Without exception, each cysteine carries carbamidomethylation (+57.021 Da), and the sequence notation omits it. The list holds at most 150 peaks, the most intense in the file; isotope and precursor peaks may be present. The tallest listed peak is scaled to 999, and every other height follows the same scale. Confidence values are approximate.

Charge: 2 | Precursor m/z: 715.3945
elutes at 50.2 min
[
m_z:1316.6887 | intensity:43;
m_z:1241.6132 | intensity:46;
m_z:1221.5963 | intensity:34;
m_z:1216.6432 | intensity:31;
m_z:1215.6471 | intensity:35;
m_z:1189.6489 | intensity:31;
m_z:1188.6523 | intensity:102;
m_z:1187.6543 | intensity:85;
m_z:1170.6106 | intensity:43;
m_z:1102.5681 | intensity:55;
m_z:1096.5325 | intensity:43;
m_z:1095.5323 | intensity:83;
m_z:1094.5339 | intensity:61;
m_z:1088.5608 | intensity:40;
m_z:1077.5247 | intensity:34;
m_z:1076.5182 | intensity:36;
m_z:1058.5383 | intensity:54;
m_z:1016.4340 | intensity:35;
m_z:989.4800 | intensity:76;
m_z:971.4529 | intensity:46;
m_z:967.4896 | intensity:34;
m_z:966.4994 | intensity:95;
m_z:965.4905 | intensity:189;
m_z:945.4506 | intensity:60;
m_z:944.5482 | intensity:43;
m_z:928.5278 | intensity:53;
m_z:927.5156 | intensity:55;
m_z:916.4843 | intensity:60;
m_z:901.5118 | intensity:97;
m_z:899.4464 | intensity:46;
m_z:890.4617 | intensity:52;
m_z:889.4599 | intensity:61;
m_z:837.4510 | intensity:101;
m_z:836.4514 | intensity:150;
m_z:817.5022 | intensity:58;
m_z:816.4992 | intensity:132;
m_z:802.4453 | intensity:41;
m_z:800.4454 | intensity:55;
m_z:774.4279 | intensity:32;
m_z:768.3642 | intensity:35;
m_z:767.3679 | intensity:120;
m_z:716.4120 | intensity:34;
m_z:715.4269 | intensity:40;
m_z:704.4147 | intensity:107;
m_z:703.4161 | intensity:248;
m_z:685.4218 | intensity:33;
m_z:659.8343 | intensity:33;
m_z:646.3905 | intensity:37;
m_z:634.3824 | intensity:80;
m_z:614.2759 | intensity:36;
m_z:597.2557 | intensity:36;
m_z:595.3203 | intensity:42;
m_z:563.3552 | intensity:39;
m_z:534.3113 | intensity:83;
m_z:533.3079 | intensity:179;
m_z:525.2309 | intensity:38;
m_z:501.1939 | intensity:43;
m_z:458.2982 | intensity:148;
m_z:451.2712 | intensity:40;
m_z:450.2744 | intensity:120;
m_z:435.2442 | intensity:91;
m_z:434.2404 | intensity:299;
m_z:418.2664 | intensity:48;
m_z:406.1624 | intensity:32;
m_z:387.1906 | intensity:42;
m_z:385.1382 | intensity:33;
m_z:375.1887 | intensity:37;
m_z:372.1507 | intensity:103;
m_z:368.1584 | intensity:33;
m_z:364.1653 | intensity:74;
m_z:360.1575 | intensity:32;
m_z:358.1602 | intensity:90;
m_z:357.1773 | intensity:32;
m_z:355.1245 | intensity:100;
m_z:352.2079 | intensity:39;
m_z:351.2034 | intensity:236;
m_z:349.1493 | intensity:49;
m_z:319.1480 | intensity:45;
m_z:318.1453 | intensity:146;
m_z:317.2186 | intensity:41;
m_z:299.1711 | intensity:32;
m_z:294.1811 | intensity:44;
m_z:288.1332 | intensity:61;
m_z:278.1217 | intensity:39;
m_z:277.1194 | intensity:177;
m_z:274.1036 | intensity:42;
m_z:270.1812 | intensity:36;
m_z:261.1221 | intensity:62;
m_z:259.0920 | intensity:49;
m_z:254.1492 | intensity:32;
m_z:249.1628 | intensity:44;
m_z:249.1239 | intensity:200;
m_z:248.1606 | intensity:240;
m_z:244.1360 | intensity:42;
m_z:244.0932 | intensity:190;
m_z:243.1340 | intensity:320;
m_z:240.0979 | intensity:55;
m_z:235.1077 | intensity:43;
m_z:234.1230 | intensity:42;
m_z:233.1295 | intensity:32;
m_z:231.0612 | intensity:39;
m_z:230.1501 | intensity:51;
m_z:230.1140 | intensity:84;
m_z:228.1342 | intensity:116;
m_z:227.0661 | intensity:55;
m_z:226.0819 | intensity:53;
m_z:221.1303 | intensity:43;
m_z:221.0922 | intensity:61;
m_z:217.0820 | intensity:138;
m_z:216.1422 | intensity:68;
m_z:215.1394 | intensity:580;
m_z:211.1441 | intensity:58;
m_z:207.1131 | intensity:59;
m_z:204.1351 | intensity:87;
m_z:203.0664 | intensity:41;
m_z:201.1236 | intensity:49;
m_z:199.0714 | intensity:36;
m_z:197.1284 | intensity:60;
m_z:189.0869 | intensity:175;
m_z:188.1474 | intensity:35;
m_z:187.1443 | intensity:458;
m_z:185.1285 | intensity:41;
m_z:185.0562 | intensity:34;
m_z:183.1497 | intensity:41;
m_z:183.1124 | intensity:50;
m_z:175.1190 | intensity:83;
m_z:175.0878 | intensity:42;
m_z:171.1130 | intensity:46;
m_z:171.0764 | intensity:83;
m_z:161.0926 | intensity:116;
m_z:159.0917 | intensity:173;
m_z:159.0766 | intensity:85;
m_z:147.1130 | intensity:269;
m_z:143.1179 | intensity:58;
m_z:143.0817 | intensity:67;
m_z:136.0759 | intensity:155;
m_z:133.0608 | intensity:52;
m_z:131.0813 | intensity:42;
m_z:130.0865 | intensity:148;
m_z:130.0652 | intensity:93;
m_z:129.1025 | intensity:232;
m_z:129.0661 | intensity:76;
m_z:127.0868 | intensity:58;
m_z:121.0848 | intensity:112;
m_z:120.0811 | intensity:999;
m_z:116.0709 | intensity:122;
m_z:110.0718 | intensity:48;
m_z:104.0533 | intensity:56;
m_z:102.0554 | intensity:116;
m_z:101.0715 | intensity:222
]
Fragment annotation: 147.11 y1, 248.16 y2, 434.24 y3, 533.31 y4, 646.39 y5, 703.42 y6, 816.50 y7, 944.55 y8, 1187.65 y10, 1316.69 y11, 243.13 b2, 358.16 b3, 614.28 b5, 129.10 y1-H2O, 130.09 y1-NH3, 230.15 y2-H2O, 1170.61 y10-NH3, 597.26 b5-NH3, 215.14 a2, 270.18 internal-GIV, 299.17 internal-QLG, 372.15 internal-DQQ, 501.19 internal-EDQQ, 101.07 immonium Q, 102.06 immonium E, 159.09 immonium W, 216.14 a2 isotope, 244.14 b2 isotope, 249.16 y2 isotope, 435.24 y3 isotope, 534.31 y4 isotope, 704.41 y6 isotope, 817.50 y7 isotope, 1188.65 y10 isotope, 1189.65 y10 2nd isotope
Likeliest peptide: IEDQQLGIVWTK (0.90)
Modifications: none
Formula: C65H104N16O20
Calculated monoisotopic mass: 1428.7613 Da
Precursor mass error: +9.2 ppm
Matched intensity: 33%
Bonds covered: 11 of 11
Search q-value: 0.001
Measured neutral mass: 1428.774 Da
Order not shown by the fragments: none
Probably mixed in: STFEESDALVGFK (2+, m/z 715.35): 189.09 b2, 294.18 y2, 351.20 y3, 450.27 y4, 563.36 y5, 836.45 y8, 965.49 y9, 1094.53 y10, 1241.61 y11

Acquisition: The digestion used trypsin. Precursor fragmentation: HCD.